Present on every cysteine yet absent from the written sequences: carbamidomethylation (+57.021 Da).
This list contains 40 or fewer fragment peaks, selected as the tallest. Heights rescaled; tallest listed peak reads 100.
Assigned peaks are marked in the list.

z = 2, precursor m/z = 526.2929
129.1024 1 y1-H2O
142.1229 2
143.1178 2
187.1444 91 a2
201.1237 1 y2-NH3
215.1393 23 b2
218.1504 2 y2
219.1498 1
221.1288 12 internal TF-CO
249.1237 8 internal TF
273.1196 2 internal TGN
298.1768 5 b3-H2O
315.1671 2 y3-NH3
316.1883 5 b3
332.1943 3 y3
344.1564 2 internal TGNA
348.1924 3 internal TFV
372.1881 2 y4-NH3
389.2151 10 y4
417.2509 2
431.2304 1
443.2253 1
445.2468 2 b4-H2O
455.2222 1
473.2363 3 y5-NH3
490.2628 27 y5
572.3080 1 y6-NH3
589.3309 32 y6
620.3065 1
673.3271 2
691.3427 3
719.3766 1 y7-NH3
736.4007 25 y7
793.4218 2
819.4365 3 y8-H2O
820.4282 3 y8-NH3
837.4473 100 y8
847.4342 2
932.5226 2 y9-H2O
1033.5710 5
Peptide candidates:
1) TITFVTGNAK [99%]
Modifications: none
Formula: C47H78N12O15
Calculated mass: 1050.5710 Da
Mass error: +0.3 ppm
Bonds covered: 7 of 9
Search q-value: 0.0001
Precursor neutral mass: 1050.571 Da
Residues the ladder does not order: T1-I2, A9-K10

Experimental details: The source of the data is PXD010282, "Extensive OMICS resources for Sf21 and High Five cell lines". The study covers Spodoptera frugiperda and Trichoplusia ni. Experimental condition: strain: High Five; material: cells; extract: tryptic peptides, high pH reversed-phase prefractionated; method: MaxQuant Andromeda peak list, HCD FTMS. The proteins underwent trypsin digestion. Peaks come from MaxQuant's processed lists, in which most multiply charged fragments are given as 1+.